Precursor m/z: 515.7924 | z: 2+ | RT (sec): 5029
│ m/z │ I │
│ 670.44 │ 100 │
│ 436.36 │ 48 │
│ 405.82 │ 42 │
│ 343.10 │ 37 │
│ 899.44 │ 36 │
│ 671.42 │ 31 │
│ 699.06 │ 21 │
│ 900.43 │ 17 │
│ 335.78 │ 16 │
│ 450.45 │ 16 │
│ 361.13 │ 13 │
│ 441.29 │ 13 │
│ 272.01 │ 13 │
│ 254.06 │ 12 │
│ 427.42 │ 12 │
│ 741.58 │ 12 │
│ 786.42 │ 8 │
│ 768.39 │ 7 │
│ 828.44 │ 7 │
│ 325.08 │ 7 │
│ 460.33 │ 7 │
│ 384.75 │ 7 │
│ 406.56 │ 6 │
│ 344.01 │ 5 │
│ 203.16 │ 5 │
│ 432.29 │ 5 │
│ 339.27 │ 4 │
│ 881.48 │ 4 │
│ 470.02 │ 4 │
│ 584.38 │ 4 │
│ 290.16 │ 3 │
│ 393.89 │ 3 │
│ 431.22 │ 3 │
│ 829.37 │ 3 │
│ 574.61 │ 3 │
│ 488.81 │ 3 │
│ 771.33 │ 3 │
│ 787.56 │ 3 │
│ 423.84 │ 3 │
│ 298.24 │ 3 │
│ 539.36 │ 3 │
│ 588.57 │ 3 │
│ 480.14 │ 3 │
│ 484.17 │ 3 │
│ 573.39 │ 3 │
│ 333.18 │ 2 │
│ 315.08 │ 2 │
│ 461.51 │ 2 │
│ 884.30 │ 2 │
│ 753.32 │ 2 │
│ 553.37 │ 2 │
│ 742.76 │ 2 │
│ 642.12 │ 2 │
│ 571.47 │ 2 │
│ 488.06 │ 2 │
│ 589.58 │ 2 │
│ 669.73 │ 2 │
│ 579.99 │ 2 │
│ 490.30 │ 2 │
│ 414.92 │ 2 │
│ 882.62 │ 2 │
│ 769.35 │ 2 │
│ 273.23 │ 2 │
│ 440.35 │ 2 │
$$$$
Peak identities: 460.33 = y(4), 573.39 = y(5), 670.44 = y(6), 335.78 = y(6)^2, 741.58 = y(7), 828.44 = y(8), 203.16 = b(2), 290.16 = b(3), 361.13 = b(4), 786.42 = b(8), 899.44 = b(9), 450.45 = b(9)^2, 405.82 = y(8)-18^2, 272.01 = b(3)-18, 343.10 = b(4)-18, 768.39 = b(8)-18, 881.48 = b(9)-18, 333.18 = a(4), 461.51 = y(4) iso1, 671.42 = y(6) iso1, 742.76 = y(7) iso1, 787.56 = b(8) iso1, 829.37 = y(8) iso1, 882.62 = b(9)-18 iso1, 900.43 = b(9) iso1
Best match: DSSAPIKSLL (very high)
PTMs: none; Precursor mass error: -0.4 ppm; Matched intensity: 65%; Bonds covered: 7 of 9; From protein: Sulfite reductase [NADPH] subunit beta (sir1, Q1K9C2); Position in protein: 503-512; Observed mass: 1029.570 Da

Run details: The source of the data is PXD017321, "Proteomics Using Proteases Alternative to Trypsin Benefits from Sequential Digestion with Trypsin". Sample species: Schizosaccharomyces pombe OY26. Conditions of this sample: strain: oy26; material: whole cell lysate; extract: in-gel digest with AspN. Digestion of the proteins employed Asp-N. For these measurements the instrument was LTQ Orbitrap Elite and fragmentation was done by CID. Fragment m/z values are accurate only to about 0.5.